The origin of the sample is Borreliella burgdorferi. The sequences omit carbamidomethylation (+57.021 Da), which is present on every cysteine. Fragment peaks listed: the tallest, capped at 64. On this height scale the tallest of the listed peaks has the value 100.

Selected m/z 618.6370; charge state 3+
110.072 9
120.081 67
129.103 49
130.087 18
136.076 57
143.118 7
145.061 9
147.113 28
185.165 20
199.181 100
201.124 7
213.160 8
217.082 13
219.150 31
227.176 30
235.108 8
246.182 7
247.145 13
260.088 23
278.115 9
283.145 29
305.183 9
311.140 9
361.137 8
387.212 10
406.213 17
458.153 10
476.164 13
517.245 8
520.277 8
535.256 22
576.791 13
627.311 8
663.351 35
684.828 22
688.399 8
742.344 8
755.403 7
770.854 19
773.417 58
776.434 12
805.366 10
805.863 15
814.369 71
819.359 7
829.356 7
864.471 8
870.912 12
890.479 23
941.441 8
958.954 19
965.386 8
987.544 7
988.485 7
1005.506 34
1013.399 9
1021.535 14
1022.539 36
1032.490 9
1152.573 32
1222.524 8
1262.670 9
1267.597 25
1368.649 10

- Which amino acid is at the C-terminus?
  Lysine, i.e. K.

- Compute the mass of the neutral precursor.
  Mass (neutral) 1852.889 Da, computed as (m/z − 1.00728) × 3.

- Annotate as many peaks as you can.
  147.113 [y1 +K]; 246.182 [y2 +V]; 406.213 [y3 +C]; 535.256 [y4 +E]; 663.351 [y5 +K]; 776.434 [y6 +I]; 890.479 [y7 +N]; 1005.506 [y8 +D]; 1152.573 [y9 +F]; 576.791 [y9++]; 1267.597 [y10 +D]; 1368.649 [y11 +T]; 684.828 [y11++]; 742.344 [y12++ +D]; 770.854 [y13++ +G]; 814.369 [y14++ +S]; 870.912 [y15++ +L]; 227.176 [b2 +IL]; 129.103 [y1-H2O]; 130.087 [y1-NH3]; 517.245 [y4-H2O]; 988.485 [y8-NH3]; 805.366 [y14-H2O++]; 805.863 [y14-NH3++]; 199.181 [a2]; 145.061 [internal-SG]; 201.124 [internal-LS]; 217.082 [internal-DT]; 260.088 [internal-SGD]; 361.137 [internal-SGDT]; 120.081 [imm(F)]

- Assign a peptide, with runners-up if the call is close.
  - ILSGDTDFDNIKECVK: 0.99

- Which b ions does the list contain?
  b2.

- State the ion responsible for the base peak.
  m/z: 199.181 | Ion: a2 | Description: the first 2 residues (IL), charge 1+, minus CO